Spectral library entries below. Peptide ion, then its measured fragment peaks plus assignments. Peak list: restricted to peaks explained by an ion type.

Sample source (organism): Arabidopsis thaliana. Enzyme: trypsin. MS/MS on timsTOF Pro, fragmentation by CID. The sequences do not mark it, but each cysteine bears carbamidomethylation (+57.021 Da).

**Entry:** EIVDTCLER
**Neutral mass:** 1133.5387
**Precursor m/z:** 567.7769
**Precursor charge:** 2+
# peak_mz | INTENSITY | annotation
215.142 | 608 | a2
217.087 | 148 | DT internal
243.139 | 681 | b2
304.170 | 746 | y2
316.157 | 194 | VDT internal
324.198 | 226 | b3-H2O
359.105 | 150 | DTC-H2O internal
377.120 | 122 | DTC internal
400.228 | 162 | y3-NH3
403.169 | 145 | CLE internal
417.253 | 728 | y3
540.277 | 101 | b5-H2O
577.285 | 2578 | y4
660.320 | 510 | y5-H2O
678.334 | 5166 | y5
775.347 | 426 | y6-H2O
793.362 | 10000 | y6
874.421 | 999 | y7-H2O
892.433 | 8633 | y7
Reliability: 99%

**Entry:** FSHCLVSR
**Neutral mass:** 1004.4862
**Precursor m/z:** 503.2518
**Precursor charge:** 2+
# peak_mz | INTENSITY | annotation
262.155 | 417 | y2
344.181 | 375 | a3
354.164 | 479 | b3-H2O
361.220 | 1281 | y3
372.170 | 1140 | b3
474.313 | 5146 | y4
510.252 | 170 | HCLV internal
532.202 | 596 | b4
617.322 | 1414 | y5-NH3
634.340 | 10000 | y5
645.274 | 157 | b5
744.363 | 180 | b6
754.386 | 527 | y6-NH3
771.403 | 8336 | y6
858.434 | 5581 | y7
Reliability: 99%

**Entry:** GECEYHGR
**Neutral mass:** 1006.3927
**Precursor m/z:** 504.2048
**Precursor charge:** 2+
# peak_mz | INTENSITY | annotation
232.143 | 630 | y2
290.084 | 562 | EC internal
347.109 | 690 | b3
352.178 | 1204 | y3-NH3
369.203 | 2883 | y3
430.177 | 177 | EYH internal
448.152 | 184 | a4
458.137 | 138 | b4-H2O
476.150 | 408 | b4
495.207 | 826 | precursor-H2O++
515.239 | 337 | y4-NH3
532.268 | 5684 | y4
611.223 | 257 | a5
639.215 | 227 | b5
643.299 | 958 | y5-H2O
644.280 | 396 | y5-NH3
661.313 | 4695 | y5
748.277 | 442 | a6
776.270 | 220 | b6
803.329 | 2008 | y6-H2O
804.316 | 1780 | y6-NH3
821.346 | 10000 | y6
932.378 | 1478 | y7-H2O
950.388 | 1044 | y7
1007.415 | 6714 | precursor
Reliability: 99%